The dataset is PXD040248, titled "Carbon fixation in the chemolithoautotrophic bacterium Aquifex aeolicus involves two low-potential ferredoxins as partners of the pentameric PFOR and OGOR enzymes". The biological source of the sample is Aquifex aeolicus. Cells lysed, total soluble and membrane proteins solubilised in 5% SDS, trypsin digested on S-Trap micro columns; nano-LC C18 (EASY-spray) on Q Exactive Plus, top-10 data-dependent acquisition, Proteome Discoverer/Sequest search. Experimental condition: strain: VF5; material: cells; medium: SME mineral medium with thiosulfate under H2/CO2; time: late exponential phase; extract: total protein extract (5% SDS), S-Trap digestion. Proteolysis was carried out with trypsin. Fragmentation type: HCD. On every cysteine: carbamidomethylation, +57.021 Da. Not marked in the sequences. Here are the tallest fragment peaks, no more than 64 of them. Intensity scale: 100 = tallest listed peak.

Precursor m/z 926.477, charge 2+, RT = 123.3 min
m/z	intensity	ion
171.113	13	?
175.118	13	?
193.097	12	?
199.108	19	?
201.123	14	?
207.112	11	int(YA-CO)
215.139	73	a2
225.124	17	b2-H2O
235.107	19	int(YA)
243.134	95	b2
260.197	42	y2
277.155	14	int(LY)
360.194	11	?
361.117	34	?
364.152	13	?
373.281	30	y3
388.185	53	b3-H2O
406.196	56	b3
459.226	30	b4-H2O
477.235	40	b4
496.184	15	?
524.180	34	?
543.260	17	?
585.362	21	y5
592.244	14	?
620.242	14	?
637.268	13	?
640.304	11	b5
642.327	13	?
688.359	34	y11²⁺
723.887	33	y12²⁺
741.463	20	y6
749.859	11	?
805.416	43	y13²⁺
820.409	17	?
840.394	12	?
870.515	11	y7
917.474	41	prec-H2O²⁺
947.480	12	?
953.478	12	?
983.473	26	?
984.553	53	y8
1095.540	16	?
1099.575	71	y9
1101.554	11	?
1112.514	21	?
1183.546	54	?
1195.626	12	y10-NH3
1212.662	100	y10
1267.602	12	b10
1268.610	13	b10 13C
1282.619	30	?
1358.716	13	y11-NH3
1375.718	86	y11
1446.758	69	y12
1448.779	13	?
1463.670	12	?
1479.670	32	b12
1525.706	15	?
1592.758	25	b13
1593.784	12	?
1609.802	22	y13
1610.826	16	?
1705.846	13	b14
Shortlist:
1. ELYAYLDNERPDILK - 99%
PTMs: none | Molecular formula: C84H130N20O27 | Theoretical neutral mass: 1850.9414 Da | Intensity explained: 69% | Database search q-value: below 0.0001 | Protein match: ATP synthase subunit alpha (atpA, O66907) | Position in protein: 460-474 | Species: Aquifex aeolicus | Order taken from the database: E1-L2, P11-D12